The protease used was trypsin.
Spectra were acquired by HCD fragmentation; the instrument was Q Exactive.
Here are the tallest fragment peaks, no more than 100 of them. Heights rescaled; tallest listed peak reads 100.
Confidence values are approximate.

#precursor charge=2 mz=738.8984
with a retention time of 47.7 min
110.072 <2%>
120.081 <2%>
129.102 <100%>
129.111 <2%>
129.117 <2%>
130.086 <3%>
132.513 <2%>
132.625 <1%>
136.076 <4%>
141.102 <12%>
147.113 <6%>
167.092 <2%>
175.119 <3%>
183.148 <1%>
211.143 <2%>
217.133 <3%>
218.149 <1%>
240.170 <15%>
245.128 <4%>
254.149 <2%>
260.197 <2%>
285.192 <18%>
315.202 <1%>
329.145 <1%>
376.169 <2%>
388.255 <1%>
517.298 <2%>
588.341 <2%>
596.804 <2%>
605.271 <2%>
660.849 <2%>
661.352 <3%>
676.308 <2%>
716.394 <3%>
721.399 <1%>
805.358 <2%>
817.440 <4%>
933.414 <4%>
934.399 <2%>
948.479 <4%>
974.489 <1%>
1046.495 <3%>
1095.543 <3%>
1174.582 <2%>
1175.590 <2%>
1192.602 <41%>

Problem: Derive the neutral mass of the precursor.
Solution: First m/z − 1.00728, then × 2: 1475.782 Da.

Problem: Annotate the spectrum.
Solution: 120.081: immonium F | 129.102: a1 | 130.086: y1-NH3 | 147.113: y1 | 217.133: PF-CO internal | 245.128: PF internal | 260.197: y2 | 285.192: b2 | 329.145: AEQ internal | 376.169: PFM internal | 388.255: y3 | 517.298: y4 | 596.804: y11^2 | 605.271: PFMTGA internal | 660.849: y12^2 | 661.352: y12^2 isotope | 716.394: y7 | 817.440: y8 | 948.479: y9 | 1095.543: y10 | 1174.582: y11-H2O | 1175.590: y11-H2O isotope | 1192.602: y11

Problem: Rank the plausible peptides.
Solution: [+57.0215]-VKPFMTGAAEQIK, highly likely, 85%

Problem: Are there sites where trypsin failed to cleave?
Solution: Zero.

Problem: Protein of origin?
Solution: Translationally-controlled tumor protein (TPT1, P13693), residues 111 to 123; it is shared, with other genes numbering 1.

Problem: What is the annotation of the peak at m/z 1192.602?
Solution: For m/z 1192.602, the assignment is y11: the last 11 residues (PFMTGAAEQIK), charge 1+.

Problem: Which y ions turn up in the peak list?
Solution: y1, y2, y3, y4, y7, y8, y9, y10, y11 and y12.